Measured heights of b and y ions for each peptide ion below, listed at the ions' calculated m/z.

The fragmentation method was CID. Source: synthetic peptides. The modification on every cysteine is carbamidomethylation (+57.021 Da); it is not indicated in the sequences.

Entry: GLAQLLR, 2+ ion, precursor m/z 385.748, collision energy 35
171.113 [360] [b2]
175.119 [160] [y1]
242.150 [170] [b3]
265.176 [20] [y4 2+]
288.203 [270] [y2]
300.695 [530] [y5 2+]
357.237 [20] [y6 2+]
370.208 [120] [b4]
401.287 [250] [y3]
483.293 [180] [b5]
529.346 [370] [y4]
596.377 [160] [b6]
600.383 [1000] [y5]

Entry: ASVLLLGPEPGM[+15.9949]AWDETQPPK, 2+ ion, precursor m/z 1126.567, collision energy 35
341.218 [120] [y3]
371.229 [10] [b4]
484.313 [50] [b5]
570.325 [20] [y5]
597.397 [90] [b6]
609.777 [20] [y10 2+]
638.287 [10] [y11 2+]
654.419 [90] [b7]
686.814 [70] [y12 2+]
699.367 [20] [y6]
751.471 [10] [b8]
799.861 [40] [y14 2+]
814.394 [40] [y7]
828.372 [150] [y15 2+]
880.514 [90] [b9]
884.914 [240] [y16 2+]
941.456 [130] [y17 2+]
977.567 [20] [b10]
997.998 [90] [y18 2+]
1000.473 [40] [y8]
1034.588 [20] [b11]
1047.532 [20] [y19 2+]
1071.510 [80] [y9]
1091.048 [50] [y20 2+]
1181.623 [30] [b12]
1218.546 [10] [y10]
1252.661 [30] [b13]
1275.567 [20] [y11]
1372.620 [520] [y12]
1438.740 [30] [b14]
1501.663 [20] [y13]
1553.767 [20] [b15]
1598.716 [750] [y14]
1655.737 [1000] [y15]
1682.809 [20] [b16]
1768.821 [160] [y16]
1783.857 [20] [b17]
1881.905 [10] [y17]
1911.916 [400] [b18]

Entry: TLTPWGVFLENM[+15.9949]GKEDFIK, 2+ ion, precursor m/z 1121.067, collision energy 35
407.265 [46] [y3]
522.292 [46] [y4]
651.335 [46] [y5]
755.409 [31] [b7]
821.911 [46] [y14 2+]
836.451 [62] [y7]
902.477 [31] [b8]
914.951 [31] [y15 2+]
917.938 [15] [b16 2+]
963.477 [1000] [y16 2+]
983.487 [62] [y8]
991.472 [31] [b17 2+]
1014.001 [338] [y17 2+]
1015.561 [46] [b9]
1048.014 [46] [b18 2+]
1070.543 [31] [y18 2+]
1097.530 [138] [y9]
1144.604 [31] [b10]
1226.572 [123] [y10]
1258.647 [15] [b11]
1339.656 [123] [y11]
1405.682 [15] [b12]
1486.725 [277] [y12]
1585.793 [62] [y13]
1590.798 [31] [b14]
1642.815 [62] [y14]
1719.841 [31] [b15]
1834.868 [46] [b16]
1925.947 [46] [y16]

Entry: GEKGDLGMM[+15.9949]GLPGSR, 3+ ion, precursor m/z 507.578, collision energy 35
208.616 [90] [y4 2+]
315.166 [10] [b3]
319.172 [30] [y3]
367.187 [180] [y7 2+]
394.684 [30] [b8 2+]
416.225 [1000] [y4]
432.707 [30] [y8 2+]
461.218 [40] [y9 2+]
468.202 [220] [b9 2+]
487.215 [40] [b5]
496.712 [50] [b10 2+]
517.760 [20] [y10 2+]
529.309 [30] [y5]
553.254 [620] [b11 2+]
586.331 [200] [y6]
600.299 [40] [b6]
601.781 [20] [b12 2+]
603.784 [20] [y12 2+]
657.320 [30] [b7]
667.831 [20] [y13 2+]
733.366 [60] [y7]
788.361 [90] [b8]
992.418 [20] [b10]
1105.502 [30] [b11]

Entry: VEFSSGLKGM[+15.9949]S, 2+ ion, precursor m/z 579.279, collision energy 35
229.118 [537] [b2]
310.107 [73] [y3]
348.173 [12] [y7 2+]
376.187 [195] [b3]
391.689 [24] [y8 2+]
424.729 [12] [b8 2+]
438.202 [281] [y4]
453.240 [37] [b9 2+]
463.219 [134] [b4]
465.223 [378] [y9 2+]
526.758 [598] [b10 2+]
529.745 [85] [y10 2+]
550.251 [146] [b5]
551.286 [195] [y5]
607.272 [37] [b6]
608.307 [463] [y6]
695.339 [427] [y7]
720.356 [195] [b7]
782.371 [512] [y8]
848.451 [122] [b8]
905.473 [37] [b9]
929.440 [1000] [y9]
1058.482 [37] [y10]